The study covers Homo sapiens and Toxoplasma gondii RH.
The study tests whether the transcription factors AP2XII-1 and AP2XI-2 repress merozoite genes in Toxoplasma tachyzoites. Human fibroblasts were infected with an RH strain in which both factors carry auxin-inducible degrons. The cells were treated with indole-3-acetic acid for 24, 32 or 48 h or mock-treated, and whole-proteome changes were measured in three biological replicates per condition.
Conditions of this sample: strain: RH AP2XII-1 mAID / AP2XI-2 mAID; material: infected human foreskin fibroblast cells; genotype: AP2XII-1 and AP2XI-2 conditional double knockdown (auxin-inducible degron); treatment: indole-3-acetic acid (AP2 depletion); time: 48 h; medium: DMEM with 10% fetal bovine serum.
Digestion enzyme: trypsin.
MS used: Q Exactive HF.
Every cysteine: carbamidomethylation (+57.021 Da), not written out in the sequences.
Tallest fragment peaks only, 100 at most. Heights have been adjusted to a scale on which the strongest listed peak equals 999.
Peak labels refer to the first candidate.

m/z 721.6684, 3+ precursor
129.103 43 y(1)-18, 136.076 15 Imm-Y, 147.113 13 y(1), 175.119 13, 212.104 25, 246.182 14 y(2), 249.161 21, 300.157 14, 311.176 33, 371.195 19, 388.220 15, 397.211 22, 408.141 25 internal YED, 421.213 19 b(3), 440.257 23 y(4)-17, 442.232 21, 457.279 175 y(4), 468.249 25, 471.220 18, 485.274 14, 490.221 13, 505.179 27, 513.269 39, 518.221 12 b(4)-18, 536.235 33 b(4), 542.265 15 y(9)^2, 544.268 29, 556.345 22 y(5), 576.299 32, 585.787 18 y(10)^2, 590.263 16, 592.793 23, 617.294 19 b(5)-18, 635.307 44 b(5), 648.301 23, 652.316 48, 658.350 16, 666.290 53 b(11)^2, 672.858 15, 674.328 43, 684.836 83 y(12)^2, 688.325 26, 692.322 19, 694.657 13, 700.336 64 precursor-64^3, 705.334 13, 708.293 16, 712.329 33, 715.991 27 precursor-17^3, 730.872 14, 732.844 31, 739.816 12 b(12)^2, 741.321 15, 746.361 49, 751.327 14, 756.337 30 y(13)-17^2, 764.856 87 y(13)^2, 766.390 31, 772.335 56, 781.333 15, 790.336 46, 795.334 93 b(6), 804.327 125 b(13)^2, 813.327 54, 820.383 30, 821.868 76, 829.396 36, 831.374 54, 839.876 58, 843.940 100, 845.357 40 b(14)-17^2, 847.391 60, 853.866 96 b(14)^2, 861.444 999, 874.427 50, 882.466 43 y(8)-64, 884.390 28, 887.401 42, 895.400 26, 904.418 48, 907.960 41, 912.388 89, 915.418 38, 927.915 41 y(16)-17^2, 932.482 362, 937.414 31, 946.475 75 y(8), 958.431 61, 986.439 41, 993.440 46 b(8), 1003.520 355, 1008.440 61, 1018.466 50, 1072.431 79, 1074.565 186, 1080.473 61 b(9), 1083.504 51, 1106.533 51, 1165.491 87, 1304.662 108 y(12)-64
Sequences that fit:
#1 KYEDVCPTSHNM[Oxidation]EVPNVK [0.99]
Modifications: oxidation on M12
Molecular formula: C91H143N25O32S2
Monoisotopic mass: 2161.9772 Da
Precursor error: +2.8 ppm
Intensity explained: 27%
Bond coverage: 13 of 17